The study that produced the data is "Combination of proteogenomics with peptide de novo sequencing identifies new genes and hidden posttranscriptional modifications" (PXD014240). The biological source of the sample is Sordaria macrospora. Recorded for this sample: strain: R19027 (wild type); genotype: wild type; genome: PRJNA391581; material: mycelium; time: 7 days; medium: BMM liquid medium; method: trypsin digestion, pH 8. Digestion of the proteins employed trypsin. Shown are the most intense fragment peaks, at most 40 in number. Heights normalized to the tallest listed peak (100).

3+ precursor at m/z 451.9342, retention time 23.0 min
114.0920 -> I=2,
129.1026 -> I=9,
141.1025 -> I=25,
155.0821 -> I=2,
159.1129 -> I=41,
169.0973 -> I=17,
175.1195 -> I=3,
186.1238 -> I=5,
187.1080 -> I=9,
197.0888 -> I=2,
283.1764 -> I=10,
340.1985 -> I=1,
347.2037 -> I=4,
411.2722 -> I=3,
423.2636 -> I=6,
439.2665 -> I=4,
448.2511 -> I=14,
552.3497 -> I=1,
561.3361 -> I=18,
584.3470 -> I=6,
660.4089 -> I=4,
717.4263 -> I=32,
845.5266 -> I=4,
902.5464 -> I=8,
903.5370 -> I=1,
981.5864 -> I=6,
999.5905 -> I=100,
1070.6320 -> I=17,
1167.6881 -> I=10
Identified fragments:
- y1, 175.12
- y3, 347.20
- y4, 448.25
- y5, 561.34
- y6, 660.41
- y7, 717.43
- y8, 845.53
- y8^2, 423.26
- y9, 902.55
- y10, 999.59
- y11, 1070.63
- y12, 1167.69
- y12^2, 584.35
- b2, 187.11
- y10-H2O, 981.59
- b2-H2O, 169.10
- a2, 159.11
- int. PG, 155.08
- int. GK, 186.12
- int. PGK, 283.18
- int. PGKG, 340.20
- int. PGKGV, 439.27
- int. PGKGVL, 552.35
Candidates:
* SVPAPGKGVLTTAR, probability 99%
Calculated mass: 1352.7776 Da
Explained intensity: 89%
Cleavages seen: 11 of 13
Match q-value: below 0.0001
Source protein: Fatty acid synthase subunit alpha (SMACR_00841, A0A8S8ZM27)
Protein's organism: Sordaria macrospora